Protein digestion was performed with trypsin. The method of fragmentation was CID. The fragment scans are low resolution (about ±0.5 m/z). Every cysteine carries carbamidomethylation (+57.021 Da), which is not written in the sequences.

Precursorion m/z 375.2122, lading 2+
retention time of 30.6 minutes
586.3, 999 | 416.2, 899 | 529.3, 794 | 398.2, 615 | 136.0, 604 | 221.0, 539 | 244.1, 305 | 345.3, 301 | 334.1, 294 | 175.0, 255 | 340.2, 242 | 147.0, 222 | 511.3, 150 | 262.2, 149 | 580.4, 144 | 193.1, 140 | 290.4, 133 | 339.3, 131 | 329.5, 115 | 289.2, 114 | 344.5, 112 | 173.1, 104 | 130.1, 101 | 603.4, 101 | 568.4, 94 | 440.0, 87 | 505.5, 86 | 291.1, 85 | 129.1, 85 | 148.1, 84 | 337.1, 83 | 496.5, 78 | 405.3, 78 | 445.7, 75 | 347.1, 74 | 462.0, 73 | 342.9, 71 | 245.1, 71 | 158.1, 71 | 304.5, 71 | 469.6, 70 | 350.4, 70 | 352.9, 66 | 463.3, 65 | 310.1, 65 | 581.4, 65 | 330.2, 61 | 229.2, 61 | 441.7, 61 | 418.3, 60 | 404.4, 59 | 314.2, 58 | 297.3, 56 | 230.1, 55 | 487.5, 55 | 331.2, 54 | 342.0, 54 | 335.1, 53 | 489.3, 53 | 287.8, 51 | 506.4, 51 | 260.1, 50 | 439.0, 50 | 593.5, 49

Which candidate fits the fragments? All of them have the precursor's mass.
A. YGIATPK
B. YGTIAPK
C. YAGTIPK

The answer is A.

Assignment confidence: 0.99
Ion assignments:
y1-H2O 129.1
y1-NH3 130.1
y1 147.0
a2 193.1
b2 221.0
y2 244.1
b3 334.1
y3 345.3
b4 405.3
y4 416.2
y5-H2O 511.3
y5 529.3
y6 586.3
b6 603.4